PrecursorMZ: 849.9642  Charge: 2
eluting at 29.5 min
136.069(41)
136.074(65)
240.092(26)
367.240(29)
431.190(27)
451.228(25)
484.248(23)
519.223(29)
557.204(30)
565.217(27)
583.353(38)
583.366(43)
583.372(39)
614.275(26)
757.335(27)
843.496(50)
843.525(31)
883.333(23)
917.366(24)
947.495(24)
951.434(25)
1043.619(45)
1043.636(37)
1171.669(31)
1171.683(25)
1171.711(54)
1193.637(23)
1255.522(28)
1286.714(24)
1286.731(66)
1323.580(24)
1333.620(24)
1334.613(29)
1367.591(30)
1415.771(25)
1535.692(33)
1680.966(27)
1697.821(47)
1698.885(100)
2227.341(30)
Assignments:
m/z 583.353: y5
m/z 843.496: y7
m/z 1043.619: y9
m/z 1171.683: y11
m/z 1286.714: y12
m/z 1415.771: y13
m/z 757.335: b8
m/z 1698.885: parent
Plausible peptides:
1. VPSEDGATVLFPIRPT (prob. 0.90)
Modifications: none; Intensity explained: 24%; Bond coverage: 7 of 15; Measured neutral mass: 1697.914 Da

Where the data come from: The biological source of the sample is Homo sapiens. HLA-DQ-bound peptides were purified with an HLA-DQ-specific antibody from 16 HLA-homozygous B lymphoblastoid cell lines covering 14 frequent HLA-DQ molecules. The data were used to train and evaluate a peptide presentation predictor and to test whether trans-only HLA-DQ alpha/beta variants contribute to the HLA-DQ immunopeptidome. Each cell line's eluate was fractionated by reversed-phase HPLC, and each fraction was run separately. Experimental condition: run type: fraction series; strain: IHW09075; material: HLA-homozygous B lymphoblastoid cells; medium: RPMI with 15% fetal bovine serum and sodium pyruvate; extract: HLA-DQ-bound peptides (SPVL3 antibody affinity eluate); fraction: RP-HPLC fraction 23. A protease was not used on the sample before the peptides were measured. The measurements were made on TripleTOF 5600.